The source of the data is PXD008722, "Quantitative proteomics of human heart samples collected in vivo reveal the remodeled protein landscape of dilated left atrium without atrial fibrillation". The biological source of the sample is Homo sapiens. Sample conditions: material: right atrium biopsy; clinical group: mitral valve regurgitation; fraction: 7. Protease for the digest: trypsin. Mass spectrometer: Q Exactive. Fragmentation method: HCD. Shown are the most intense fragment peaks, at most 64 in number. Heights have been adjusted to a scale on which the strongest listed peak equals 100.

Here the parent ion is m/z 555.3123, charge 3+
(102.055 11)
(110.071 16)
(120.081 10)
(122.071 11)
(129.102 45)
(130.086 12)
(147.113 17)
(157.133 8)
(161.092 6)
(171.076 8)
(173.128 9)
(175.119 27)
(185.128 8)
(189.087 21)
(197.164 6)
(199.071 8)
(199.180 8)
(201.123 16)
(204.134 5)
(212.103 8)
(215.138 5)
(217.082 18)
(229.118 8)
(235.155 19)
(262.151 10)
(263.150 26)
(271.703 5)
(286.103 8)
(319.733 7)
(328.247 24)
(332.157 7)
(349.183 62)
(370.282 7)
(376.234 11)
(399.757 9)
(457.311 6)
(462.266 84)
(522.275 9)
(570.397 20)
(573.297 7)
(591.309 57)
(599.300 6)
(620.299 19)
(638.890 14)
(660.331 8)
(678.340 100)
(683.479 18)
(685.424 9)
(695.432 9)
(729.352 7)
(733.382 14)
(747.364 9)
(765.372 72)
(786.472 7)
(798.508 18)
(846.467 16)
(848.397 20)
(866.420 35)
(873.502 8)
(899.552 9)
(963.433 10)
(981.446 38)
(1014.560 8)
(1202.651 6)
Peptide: KKLSLLDTSSEISSR
How sure: 99%
Other contenders: none
Precursor error: -0.1 ppm | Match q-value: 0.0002 | Protein match: Isoform 6 of Titin (TTN, Q8WZ42-6) | Residues: 3716-3730 | Species: Homo sapiens | Stretches of unproven order: none
Annotation:
(102.055 11) (imm(E))
(110.071 16) (unknown)
(120.081 10) (unknown)
(122.071 11) (unknown)
(129.102 45) (b2^2+)
(130.086 12) (unknown)
(147.113 17) (unknown)
(157.133 8) (unknown)
(161.092 6) (int(TS-CO))
(171.076 8) (int(TS-H2O))
(173.128 9) (int(LS-CO))
(175.119 27) (y1)
(185.128 8) (unknown)
(189.087 21) (int(TS))
(197.164 6) (unknown)
(199.071 8) (int(DT-H2O))
(199.180 8) (unknown)
(201.123 16) (int(LS))
(204.134 5) (unknown)
(212.103 8) (unknown)
(215.138 5) (unknown)
(217.082 18) (int(DT))
(229.118 8) (int(LD))
(235.155 19) (unknown)
(262.151 10) (y2)
(263.150 26) (unknown)
(271.703 5) (unknown)
(286.103 8) (unknown)
(319.733 7) (unknown)
(328.247 24) (unknown)
(332.157 7) (y3-NH3)
(349.183 62) (y3)
(370.282 7) (b3)
(376.234 11) (unknown)
(399.757 9) (b7^2+)
(457.311 6) (b4)
(462.266 84) (y4)
(522.275 9) (unknown)
(570.397 20) (b5)
(573.297 7) (y5-H2O)
(591.309 57) (y5)
(599.300 6) (unknown)
(620.299 19) (unknown)
(638.890 14) (unknown)
(660.331 8) (y6-H2O)
(678.340 100) (y6)
(683.479 18) (b6)
(685.424 9) (unknown)
(695.432 9) (unknown)
(729.352 7) (unknown)
(733.382 14) (unknown)
(747.364 9) (y7-H2O)
(765.372 72) (y7)
(786.472 7) (unknown)
(798.508 18) (b7)
(846.467 16) (unknown)
(848.397 20) (unknown)
(866.420 35) (y8)
(873.502 8) (unknown)
(899.552 9) (b8)
(963.433 10) (y9-H2O)
(981.446 38) (y9)
(1014.560 8) (unknown)
(1202.651 6) (b11)